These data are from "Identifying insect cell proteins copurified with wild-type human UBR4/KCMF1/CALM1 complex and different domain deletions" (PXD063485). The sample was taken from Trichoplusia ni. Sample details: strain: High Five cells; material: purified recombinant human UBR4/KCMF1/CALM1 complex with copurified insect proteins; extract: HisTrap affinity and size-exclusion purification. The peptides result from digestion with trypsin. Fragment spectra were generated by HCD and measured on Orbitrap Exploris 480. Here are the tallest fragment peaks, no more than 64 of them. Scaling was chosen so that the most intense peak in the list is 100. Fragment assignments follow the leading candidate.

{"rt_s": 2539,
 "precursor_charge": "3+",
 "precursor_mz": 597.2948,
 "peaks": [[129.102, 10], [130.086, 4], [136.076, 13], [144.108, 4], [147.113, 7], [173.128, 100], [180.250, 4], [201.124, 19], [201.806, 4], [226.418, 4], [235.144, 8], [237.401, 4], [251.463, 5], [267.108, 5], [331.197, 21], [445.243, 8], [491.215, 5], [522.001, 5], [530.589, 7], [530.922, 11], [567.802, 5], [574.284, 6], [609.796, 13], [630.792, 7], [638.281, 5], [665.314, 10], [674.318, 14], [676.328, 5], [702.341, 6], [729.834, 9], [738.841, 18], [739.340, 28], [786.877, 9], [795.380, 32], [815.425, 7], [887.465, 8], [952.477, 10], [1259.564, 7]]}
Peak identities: y1-H2O 129.102; y1-NH3 130.086; y1 147.113; a2 173.128; b2 201.124; internal-EH 267.108; y3 331.197; y4 445.243; y13+++ 530.589; y13+++ isotope 530.922; y5 574.284; y10++ 609.796; y11-H2O++ 665.314; y11++ 674.318; y6 702.341; y12-H2O++ 729.834; y12++ 738.841; y12++ isotope 739.340; y13++ 795.380; y7 815.425; y8 952.477
Rank 1: SLLEEHEHLQENPSK 99%
Mods: none
Chemical formula: C76H120N22O28
Intensity explained: 77%
Bonds covered: 11 of 14
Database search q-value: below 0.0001
Protein match: Longitudinals lacking protein-like isoform X1 (LOC113494211, A0A7E5VIW8)
Observed mass: 1788.863 Da
Residues the ladder does not order: S1-L2, H6-E7, P13-S14